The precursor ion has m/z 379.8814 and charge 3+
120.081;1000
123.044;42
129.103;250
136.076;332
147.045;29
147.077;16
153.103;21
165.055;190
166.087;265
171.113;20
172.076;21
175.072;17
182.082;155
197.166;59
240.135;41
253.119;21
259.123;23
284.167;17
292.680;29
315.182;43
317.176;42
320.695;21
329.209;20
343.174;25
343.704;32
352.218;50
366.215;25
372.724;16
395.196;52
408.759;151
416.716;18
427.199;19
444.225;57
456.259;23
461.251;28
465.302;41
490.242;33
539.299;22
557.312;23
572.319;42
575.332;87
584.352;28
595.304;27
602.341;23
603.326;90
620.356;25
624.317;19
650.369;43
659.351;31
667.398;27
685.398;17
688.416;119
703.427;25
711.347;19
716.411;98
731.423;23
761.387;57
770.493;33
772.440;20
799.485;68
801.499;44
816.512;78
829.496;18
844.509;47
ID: KEWKIISSF
Probability correct: 99%
Molecular formula: C55H84N12O14; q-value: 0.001; Protein match: TPR and ankyrin repeat-containing protein 1 (TRANK1, O15050); Location: 1588-1596; Organism: Homo sapiens; Measured neutral mass: 1136.622 Da; Order taken from the database: K1-W3, I6-S7
Annotation: y1 (166.087); y2 (253.119); b3 (444.225); b4 (572.319); b5 (685.398); b2-18 (240.135); b3-17 (427.199); b5-18 (667.398); internal EWKI (557.312); immonium F (120.081)

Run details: Biological source: Homo sapiens. Sample details: material: lung tumor tissue; clinical group: non-small cell lung carcinoma; extract: MHC class I immunoprecipitation (W6/32), eluted peptides. Protease digestion: not performed. MS used: orbitrap.